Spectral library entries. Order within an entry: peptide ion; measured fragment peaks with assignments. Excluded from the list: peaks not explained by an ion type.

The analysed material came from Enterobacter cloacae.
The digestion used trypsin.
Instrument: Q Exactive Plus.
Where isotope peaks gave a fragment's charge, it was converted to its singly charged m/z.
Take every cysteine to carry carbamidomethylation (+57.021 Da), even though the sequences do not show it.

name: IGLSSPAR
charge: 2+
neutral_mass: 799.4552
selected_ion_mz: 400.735
Mz: [70.066,86.097,143.118,171.113,173.129,175.120,183.114,201.124,206.620,326.183,343.208,430.242,517.275,630.359,669.364,687.380]
RelativeIntensity: [69,999,54,112,27,62,10,25,10,44,49,102,313,127,21,476]
label: ["immonium P","immonium L/I","a2","b2","LS-CO internal","y1","LS-H2O internal","LS internal","y4-H2O^2+","y3-NH3","y3","y4","y5","y6","y7-H2O","y7"]
Estimated probability: 0.99